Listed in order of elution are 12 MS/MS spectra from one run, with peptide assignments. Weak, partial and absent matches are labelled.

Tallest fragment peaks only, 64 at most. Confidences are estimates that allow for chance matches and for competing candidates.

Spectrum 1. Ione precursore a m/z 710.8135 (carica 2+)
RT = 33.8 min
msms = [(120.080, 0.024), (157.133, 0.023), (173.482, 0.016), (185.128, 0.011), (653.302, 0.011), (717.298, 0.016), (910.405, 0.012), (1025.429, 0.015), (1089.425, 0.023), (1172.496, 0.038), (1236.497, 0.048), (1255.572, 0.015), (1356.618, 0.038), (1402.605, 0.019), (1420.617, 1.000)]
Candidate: ALFDEQHREEM(+15.99) - strong
Modifications: oxidation on M11
Monoisotopic mass: 1419.6089 Da
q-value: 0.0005
Taxon: Homo sapiens
Order not shown by the fragments: A1-L2, D4-Q6, H7-E10
Fragment assignments: [(120.080, "immonium F"), (157.133, "a2"), (185.128, "b2"), (653.302, "y5-CH4SO"), (717.298, "y5"), (910.405, "y7-CH4SO"), (1025.429, "y8-CH4SO"), (1089.425, "y8"), (1172.496, "y9-CH4SO"), (1236.497, "y9"), (1255.572, "b10"), (1420.617, "parent")]

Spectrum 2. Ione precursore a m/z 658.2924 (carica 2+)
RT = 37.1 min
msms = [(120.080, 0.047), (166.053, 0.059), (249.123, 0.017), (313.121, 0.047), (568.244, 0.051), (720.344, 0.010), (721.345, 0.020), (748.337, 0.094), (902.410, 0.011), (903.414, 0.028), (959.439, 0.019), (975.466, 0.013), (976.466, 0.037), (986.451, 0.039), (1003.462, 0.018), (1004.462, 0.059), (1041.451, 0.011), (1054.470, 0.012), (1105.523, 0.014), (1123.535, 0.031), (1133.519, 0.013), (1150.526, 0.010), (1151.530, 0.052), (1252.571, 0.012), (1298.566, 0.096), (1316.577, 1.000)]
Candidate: FQDRSNPGTFM(+15.99) - strong
Modifications: oxidation on M11
Monoisotopic mass: 1314.5663 Da
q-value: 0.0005
Taxon: Homo sapiens
Order not shown by the fragments: F1-N6, P7-G8
Fragment assignments: [(120.080, "immonium F"), (166.053, "y1"), (249.123, "y2-CH4SO"), (313.121, "y2"), (568.244, "y5"), (720.344, "a6"), (748.337, "b6"), (902.410, "b8"), (975.466, "a9"), (1003.462, "b9"), (1150.526, "b10")]

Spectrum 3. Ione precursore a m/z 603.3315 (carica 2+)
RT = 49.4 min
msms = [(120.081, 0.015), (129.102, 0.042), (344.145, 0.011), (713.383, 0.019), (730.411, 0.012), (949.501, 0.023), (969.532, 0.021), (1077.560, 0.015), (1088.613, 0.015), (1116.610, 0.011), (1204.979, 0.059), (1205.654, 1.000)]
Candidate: KQLDDLKGAFA - strong
Modifications: none
Monoisotopic mass: 1204.6452 Da
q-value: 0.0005
Taxon: Bos taurus
Order not shown by the fragments: L3-L6, K7-A9
Fragment assignments: [(120.081, "immonium F"), (713.383, "b6"), (949.501, "y9"), (969.532, "b9"), (1077.560, "y10"), (1088.613, "a10"), (1116.610, "b10"), (1205.654, "parent")]

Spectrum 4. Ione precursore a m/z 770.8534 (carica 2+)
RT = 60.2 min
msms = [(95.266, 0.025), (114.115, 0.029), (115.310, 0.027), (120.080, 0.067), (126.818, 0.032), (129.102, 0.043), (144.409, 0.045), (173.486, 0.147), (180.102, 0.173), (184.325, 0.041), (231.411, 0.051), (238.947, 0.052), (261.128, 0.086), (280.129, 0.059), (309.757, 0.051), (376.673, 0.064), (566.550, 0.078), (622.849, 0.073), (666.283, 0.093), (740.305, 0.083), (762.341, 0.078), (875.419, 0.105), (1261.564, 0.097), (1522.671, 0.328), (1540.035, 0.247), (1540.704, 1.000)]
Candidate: LM(+15.99)PTSSELNSGQNF - strong
Modifications: oxidation on M2
Monoisotopic mass: 1539.6875 Da
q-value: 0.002
Taxon: Homo sapiens
Order not shown by the fragments: L1-M2, P3-E7, N9-Q12, N13-F14
Fragment assignments: [(120.080, "immonium F"), (261.128, "b2"), (280.129, "y2"), (666.283, "y6"), (762.341, "b7"), (875.419, "b8"), (1261.564, "b12"), (1540.704, "parent")]

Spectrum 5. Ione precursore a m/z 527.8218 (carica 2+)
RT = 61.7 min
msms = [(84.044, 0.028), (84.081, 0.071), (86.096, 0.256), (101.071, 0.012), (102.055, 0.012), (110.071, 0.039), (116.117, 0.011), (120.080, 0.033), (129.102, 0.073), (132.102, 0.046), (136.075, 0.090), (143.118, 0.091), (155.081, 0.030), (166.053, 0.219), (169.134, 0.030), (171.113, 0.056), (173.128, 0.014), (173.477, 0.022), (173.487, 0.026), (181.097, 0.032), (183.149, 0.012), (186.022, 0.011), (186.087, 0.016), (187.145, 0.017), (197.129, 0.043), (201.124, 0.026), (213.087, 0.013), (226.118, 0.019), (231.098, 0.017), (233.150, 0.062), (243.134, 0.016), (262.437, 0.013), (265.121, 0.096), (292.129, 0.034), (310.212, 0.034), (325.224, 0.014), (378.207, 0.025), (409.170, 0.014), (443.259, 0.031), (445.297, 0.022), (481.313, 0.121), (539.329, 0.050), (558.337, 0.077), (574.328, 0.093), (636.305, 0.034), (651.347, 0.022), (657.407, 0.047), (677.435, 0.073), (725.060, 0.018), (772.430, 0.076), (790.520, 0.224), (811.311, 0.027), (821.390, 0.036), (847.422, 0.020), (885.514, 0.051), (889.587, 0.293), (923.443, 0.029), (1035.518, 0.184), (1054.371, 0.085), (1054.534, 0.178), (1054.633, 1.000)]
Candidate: KVGPVPVLVM(+15.99) - strong
Modifications: oxidation on M10
Monoisotopic mass: 1053.6256 Da
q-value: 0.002
Taxon: Homo sapiens
Order not shown by the fragments: K1-V5, P6-V7
Fragment assignments: [(84.081, "immonium K-NH3"), (86.096, "immonium L/I"), (102.055, "y1-CH4SO"), (166.053, "y1"), (201.124, "y2-CH4SO"), (265.121, "y2"), (310.212, "internal-PVL"), (378.207, "y3"), (445.297, "b9 2+"), (481.313, "b5"), (574.328, "y5"), (677.435, "b7"), (790.520, "b8"), (889.587, "b9"), (1054.633, "parent")]

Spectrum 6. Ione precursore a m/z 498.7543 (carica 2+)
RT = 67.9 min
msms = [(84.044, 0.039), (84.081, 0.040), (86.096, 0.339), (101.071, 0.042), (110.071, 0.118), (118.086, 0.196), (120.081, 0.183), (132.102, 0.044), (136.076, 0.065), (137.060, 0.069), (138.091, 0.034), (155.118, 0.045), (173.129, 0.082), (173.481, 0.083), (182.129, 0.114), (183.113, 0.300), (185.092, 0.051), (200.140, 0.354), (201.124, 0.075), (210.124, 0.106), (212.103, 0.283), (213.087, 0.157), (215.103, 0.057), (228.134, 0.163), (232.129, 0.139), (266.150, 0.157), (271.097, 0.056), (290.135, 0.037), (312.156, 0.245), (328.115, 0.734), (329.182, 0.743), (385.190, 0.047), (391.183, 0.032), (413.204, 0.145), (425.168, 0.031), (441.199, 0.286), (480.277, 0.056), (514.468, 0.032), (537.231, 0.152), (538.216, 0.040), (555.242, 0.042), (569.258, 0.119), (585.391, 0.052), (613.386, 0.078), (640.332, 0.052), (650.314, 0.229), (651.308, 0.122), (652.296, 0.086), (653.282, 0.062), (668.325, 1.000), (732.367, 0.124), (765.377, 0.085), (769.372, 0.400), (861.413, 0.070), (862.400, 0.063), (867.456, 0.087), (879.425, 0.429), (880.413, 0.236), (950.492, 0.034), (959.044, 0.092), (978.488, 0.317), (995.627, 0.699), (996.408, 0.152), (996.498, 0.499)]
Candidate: QVPDDLPNV - very strong
Modifications: none
Monoisotopic mass: 995.4924 Da
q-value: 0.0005
Taxon: Homo sapiens
Order not shown by the fragments: Q1-V2, P3-D5
Fragment assignments: [(84.044, "immonium Q-NH3"), (86.096, "immonium L/I"), (101.071, "a1"), (118.086, "y1"), (185.092, "internal-PD-CO"), (200.140, "a2"), (210.124, "b2-H2O"), (212.103, "internal-PN"), (213.087, "internal-PD"), (215.103, "y2-NH3"), (228.134, "b2"), (232.129, "y2"), (312.156, "y3-NH3"), (328.115, "internal-PDD"), (329.182, "y3"), (441.199, "internal-PDDL"), (537.231, "b5-H2O"), (538.216, "b5-NH3"), (555.242, "b5"), (640.332, "a6"), (650.314, "b6-H2O"), (652.296, "internal-PDDLPN"), (668.325, "b6"), (765.377, "b7"), (769.372, "y7"), (861.413, "b8-H2O"), (862.400, "b8-NH3"), (879.425, "b8"), (996.498, "parent")]

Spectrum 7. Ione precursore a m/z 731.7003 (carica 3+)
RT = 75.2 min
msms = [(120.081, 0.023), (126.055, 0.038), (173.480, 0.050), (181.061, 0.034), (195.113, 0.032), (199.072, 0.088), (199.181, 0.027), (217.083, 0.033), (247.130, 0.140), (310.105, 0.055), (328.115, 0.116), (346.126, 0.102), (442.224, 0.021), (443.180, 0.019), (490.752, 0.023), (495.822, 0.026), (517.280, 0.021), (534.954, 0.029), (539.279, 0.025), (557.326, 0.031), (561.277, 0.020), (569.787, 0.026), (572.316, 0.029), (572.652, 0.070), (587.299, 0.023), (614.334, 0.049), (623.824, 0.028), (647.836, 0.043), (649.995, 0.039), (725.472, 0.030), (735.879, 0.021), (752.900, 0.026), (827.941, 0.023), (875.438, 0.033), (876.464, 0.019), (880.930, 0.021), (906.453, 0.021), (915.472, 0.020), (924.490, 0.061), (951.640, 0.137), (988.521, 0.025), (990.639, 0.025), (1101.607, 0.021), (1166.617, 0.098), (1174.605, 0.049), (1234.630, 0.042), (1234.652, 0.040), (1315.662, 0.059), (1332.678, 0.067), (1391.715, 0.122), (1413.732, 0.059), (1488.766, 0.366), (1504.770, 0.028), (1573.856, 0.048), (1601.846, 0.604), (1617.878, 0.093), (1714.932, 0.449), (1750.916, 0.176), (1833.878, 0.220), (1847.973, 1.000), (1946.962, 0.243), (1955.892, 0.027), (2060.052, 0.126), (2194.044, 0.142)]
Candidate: (+42.01)-SSEPPPPPQPPTHQASVGLLD - strong
Modifications: acetylation on the N-terminus
Monoisotopic mass: 2192.0750 Da
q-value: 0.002
Taxon: Homo sapiens
Order not shown by the fragments: S1-S2, P5-Q9, P10-G18
Fragment assignments: [(195.113, "internal-PP"), (199.072, "b2-H2O"), (217.083, "b2"), (247.130, "y2"), (328.115, "b3-H2O"), (346.126, "b3"), (443.180, "b4"), (517.280, "internal-PPPPQ"), (561.277, "internal-PPTHQ"), (614.334, "internal-PPPPPQ"), (924.490, "y18 2+"), (1234.652, "y12"), (1750.916, "y17"), (1833.878, "b18"), (1847.973, "y18"), (1946.962, "b19"), (2060.052, "b20")]

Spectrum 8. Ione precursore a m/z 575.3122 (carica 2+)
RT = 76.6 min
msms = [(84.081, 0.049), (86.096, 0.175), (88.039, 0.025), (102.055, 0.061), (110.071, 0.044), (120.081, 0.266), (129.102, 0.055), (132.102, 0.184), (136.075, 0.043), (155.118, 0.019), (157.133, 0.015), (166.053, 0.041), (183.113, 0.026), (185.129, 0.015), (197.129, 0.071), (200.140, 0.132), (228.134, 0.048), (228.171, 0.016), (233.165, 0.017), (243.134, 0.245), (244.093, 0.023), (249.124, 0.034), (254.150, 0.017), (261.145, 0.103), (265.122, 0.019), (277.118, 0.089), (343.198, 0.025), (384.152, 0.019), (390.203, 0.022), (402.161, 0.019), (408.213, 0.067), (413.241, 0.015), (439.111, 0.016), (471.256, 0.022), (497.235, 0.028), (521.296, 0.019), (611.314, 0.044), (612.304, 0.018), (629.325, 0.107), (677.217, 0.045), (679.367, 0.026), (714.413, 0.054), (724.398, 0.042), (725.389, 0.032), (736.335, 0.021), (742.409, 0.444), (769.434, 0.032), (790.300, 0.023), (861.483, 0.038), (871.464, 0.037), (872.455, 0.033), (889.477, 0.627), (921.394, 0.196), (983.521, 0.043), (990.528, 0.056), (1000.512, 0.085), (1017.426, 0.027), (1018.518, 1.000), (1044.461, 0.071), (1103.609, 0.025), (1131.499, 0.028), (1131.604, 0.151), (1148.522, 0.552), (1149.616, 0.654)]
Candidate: KVDQGTLFEL - very strong
Modifications: none
Monoisotopic mass: 1148.6077 Da
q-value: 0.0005
Taxon: Homo sapiens
Order not shown by the fragments: K1-V2, G5-T6
Fragment assignments: [(84.081, "immonium K-NH3"), (86.096, "immonium L/I"), (88.039, "immonium D"), (102.055, "immonium E"), (120.081, "immonium F"), (132.102, "y1"), (228.171, "b2"), (243.134, "y2-H2O"), (244.093, "internal-DQ"), (249.124, "internal-FE-CO"), (261.145, "y2"), (277.118, "internal-FE"), (343.198, "b3"), (390.203, "y3-H2O"), (402.161, "internal-DQGT"), (408.213, "y3"), (471.256, "b4"), (521.296, "y4"), (611.314, "b6-H2O"), (612.304, "b6-NH3"), (629.325, "b6"), (679.367, "y6"), (714.413, "a7"), (724.398, "b7-H2O"), (725.389, "b7-NH3"), (742.409, "b7"), (861.483, "a8"), (871.464, "b8-H2O"), (872.455, "b8-NH3"), (889.477, "b8"), (990.528, "a9"), (1000.512, "b9-H2O"), (1018.518, "b9"), (1149.616, "parent")]

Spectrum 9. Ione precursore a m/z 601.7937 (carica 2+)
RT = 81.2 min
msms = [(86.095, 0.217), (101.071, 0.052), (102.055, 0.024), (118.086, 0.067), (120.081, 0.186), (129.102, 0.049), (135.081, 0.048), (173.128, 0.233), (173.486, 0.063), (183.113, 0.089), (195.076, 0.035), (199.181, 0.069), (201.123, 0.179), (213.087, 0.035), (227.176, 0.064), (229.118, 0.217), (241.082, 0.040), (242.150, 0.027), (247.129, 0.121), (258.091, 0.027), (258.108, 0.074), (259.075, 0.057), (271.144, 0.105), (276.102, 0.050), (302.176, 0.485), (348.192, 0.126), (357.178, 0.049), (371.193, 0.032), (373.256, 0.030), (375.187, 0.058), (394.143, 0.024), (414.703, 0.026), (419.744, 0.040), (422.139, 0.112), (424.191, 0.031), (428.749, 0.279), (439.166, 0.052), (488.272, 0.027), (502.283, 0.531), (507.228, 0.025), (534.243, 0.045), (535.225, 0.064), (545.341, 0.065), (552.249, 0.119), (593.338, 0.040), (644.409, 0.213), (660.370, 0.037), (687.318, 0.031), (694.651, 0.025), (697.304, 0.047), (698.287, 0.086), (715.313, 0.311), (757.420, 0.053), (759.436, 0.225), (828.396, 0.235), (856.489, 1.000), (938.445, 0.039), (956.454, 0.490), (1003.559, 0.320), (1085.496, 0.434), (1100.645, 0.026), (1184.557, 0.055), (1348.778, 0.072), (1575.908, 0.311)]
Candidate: QM(+15.99)YLYIQEV - very strong
Modifications: oxidation on M2
Monoisotopic mass: 1201.5689 Da
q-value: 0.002
Taxon: Homo sapiens
Order not shown by the fragments: Q1-M2
Fragment assignments: [(86.095, "immonium L/I"), (101.071, "a1"), (102.055, "immonium E"), (118.086, "y1"), (229.118, "y2-H2O"), (247.129, "y2"), (258.091, "b2-H2O"), (259.075, "b2-NH3"), (276.102, "b2"), (357.178, "y3-H2O"), (371.193, "internal-IQE"), (375.187, "y3"), (422.139, "b3-NH3"), (424.191, "internal-M(+15.99)YL"), (439.166, "b3"), (488.272, "y4"), (534.243, "b4-H2O"), (535.225, "b4-NH3"), (552.249, "b4"), (687.318, "a5"), (697.304, "b5-H2O"), (698.287, "b5-NH3"), (715.313, "b5"), (828.396, "b6"), (938.445, "b7-H2O"), (956.454, "b7"), (1085.496, "b8")]
Probable co-eluting peptide: SIFPDGTIVRV, charge 2, m/z 602.34; its peaks: b2 201.123, b3 348.192, y3 373.256, y6 644.409, y7 759.436, y8 856.489, y9 1003.559

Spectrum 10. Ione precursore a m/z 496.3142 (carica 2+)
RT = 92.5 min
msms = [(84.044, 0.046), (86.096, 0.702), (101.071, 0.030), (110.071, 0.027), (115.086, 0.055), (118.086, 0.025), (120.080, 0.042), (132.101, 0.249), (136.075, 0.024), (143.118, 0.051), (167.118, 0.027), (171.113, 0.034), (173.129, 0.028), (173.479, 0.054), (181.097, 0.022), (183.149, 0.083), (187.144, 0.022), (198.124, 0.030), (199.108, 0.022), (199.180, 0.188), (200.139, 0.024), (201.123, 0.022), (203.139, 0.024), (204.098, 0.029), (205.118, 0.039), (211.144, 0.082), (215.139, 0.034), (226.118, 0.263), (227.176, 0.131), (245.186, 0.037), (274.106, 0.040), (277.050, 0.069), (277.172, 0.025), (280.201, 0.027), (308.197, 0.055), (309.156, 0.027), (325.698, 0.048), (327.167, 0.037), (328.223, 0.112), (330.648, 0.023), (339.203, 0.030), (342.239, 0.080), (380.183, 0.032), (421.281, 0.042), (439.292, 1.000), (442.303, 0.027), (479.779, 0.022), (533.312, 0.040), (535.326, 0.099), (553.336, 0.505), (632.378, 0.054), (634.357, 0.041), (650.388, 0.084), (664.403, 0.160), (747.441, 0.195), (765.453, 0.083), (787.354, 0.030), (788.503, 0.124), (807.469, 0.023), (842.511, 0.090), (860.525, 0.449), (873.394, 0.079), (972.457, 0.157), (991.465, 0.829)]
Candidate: LLTPQPPLL - very strong
Modifications: none
Monoisotopic mass: 990.6114 Da
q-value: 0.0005
Taxon: Homo sapiens
Order not shown by the fragments: P4-Q5
Fragment assignments: [(84.044, "immonium Q-NH3"), (86.096, "immonium L/I"), (101.071, "immonium Q"), (132.101, "y1"), (171.113, "internal-TP-CO"), (181.097, "internal-TP-H2O"), (183.149, "internal-PL-CO"), (187.144, "internal-LT-CO"), (198.124, "internal-PQ-CO"), (199.108, "internal-TP"), (199.180, "a2"), (211.144, "internal-PL"), (215.139, "internal-LT"), (226.118, "internal-PQ"), (227.176, "b2"), (245.186, "y2"), (308.197, "internal-PPL"), (309.156, "internal-TPQ-H2O"), (327.167, "internal-TPQ"), (328.223, "b3"), (342.239, "y3"), (421.281, "y4-H2O"), (439.292, "y4"), (533.312, "internal-PQPPL"), (535.326, "b5-H2O"), (553.336, "b5"), (632.378, "b6-H2O"), (650.388, "b6"), (664.403, "y6"), (747.441, "b7"), (765.453, "y7"), (842.511, "b8-H2O"), (860.525, "b8")]

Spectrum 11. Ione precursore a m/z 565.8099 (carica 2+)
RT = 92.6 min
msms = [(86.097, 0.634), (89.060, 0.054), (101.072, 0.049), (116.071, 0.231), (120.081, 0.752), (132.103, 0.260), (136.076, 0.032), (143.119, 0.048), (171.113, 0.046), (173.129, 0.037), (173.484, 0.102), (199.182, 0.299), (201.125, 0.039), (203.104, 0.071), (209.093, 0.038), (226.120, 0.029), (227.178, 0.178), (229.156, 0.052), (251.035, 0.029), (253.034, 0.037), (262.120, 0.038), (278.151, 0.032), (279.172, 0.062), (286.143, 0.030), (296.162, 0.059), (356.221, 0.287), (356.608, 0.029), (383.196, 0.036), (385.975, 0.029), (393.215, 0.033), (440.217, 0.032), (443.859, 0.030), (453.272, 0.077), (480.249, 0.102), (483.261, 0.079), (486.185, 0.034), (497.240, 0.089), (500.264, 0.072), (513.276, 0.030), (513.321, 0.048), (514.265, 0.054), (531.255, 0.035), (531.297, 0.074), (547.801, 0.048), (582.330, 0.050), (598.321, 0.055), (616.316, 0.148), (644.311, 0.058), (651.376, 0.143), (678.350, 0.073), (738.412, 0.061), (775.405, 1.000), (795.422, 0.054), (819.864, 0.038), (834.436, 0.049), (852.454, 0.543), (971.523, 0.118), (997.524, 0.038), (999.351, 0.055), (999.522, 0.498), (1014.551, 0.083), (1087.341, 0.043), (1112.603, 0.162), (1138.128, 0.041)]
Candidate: LLEPPTSGGFL - weak; else ILEPPTSGGFL - weak
I/L variants: identical fragment masses.
Fragment assignments (first sequence): [(86.097, "immonium L/I"), (120.081, "immonium F"), (132.103, "y1"), (199.182, "a2"), (227.178, "b2"), (262.120, "internal-GGF"), (278.151, "internal-PPT-H2O"), (279.172, "y2"), (286.143, "internal-PTS"), (296.162, "internal-PPT"), (356.221, "b3"), (383.196, "internal-PPTS"), (393.215, "y4"), (440.217, "internal-PPTSG"), (453.272, "b4"), (480.249, "y5"), (497.240, "internal-PPTSGG"), (651.376, "b6"), (678.350, "y7"), (738.412, "b7"), (775.405, "y8"), (834.436, "b9-H2O"), (852.454, "b9"), (971.523, "a10"), (999.522, "b10")]

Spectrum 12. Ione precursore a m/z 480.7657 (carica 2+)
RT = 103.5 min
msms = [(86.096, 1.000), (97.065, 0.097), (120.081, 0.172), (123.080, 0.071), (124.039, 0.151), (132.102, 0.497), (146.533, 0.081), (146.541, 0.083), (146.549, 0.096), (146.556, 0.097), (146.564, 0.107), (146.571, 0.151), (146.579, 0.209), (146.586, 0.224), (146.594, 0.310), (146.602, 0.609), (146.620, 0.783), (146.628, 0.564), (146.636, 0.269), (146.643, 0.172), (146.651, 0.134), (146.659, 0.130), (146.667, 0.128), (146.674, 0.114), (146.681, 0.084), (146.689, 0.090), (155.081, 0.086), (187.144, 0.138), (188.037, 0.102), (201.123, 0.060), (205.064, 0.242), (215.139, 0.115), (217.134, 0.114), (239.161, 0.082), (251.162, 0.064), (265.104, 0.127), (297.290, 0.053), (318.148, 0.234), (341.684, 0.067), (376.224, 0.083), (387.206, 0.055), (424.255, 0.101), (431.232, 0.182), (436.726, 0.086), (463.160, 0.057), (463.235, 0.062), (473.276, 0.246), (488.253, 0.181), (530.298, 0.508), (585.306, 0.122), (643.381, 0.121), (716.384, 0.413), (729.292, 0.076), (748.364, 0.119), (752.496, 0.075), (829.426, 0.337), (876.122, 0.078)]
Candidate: GM(+15.99)LLGPPFL - very strong
Modifications: oxidation on M2
Monoisotopic mass: 959.5150 Da
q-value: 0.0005
Taxon: Homo sapiens
Order not shown by the fragments: G1-M2, P7-F8
Fragment assignments: [(86.096, "immonium L/I"), (120.081, "immonium F"), (132.102, "y1"), (205.064, "b2"), (318.148, "b3"), (376.224, "y3"), (424.255, "b5-CH4SO"), (431.232, "b4"), (473.276, "y4"), (488.253, "b5"), (530.298, "y5"), (585.306, "b6"), (643.381, "y6"), (829.426, "b8")]

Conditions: Taxon: Homo sapiens. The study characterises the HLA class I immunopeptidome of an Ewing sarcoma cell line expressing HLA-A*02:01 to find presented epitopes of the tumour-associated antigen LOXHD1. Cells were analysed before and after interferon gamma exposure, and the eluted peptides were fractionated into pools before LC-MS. Protease treatment was omitted before the peptides were measured. The mass spectrometer used for acquisition was Orbitrap Fusion.